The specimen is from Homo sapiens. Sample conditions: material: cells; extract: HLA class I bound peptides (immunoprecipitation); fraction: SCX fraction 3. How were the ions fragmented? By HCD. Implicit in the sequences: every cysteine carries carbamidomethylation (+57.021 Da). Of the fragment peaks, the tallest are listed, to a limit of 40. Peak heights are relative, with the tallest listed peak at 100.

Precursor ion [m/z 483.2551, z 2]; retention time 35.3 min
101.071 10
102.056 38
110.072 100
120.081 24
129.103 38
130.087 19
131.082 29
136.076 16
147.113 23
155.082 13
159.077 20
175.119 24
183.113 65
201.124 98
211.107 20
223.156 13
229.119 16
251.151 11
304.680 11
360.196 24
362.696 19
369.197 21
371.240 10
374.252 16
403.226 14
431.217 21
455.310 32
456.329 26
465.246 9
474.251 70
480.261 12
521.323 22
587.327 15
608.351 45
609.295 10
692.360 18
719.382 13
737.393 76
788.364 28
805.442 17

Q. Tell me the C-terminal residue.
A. Lysine (K)

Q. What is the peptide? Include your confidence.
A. EVESFARK
P(correct): 99%
Lower-ranked matches: none in contention

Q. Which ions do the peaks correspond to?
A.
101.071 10 ?
102.056 38 a1
110.072 100 ?
120.081 24 imm(F)
129.103 38 y1-18
130.087 19 y1-17
131.082 29 ?
136.076 16 ?
147.113 23 y1
155.082 13 ?
159.077 20 ?
175.119 24 ?
183.113 65 ?
201.124 98 a2
211.107 20 b2-18
223.156 13 ?
229.119 16 b2
251.151 11 ?
304.680 11 y5^2+
360.196 24 y6-18^2+
362.696 19 ?
369.197 21 y6^2+
371.240 10 ?
374.252 16 y3
403.226 14 ?
431.217 21 ?
455.310 32 ?
456.329 26 ?
465.246 9 ?
474.251 70 precursor-18^2+
480.261 12 ?
521.323 22 y4
587.327 15 ?
608.351 45 y5
609.295 10 ?
692.360 18 ?
719.382 13 y6-18
737.393 76 y6
788.364 28 ?
805.442 17 ?

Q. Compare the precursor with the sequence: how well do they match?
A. Against the calculated m/z of 483.2562, the error is -2.2 ppm.

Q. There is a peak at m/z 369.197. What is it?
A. The peak at m/z 369.197 belongs to y6^2+, i.e. the last 6 residues (ESFARK), charge 2+.

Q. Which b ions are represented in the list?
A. b2.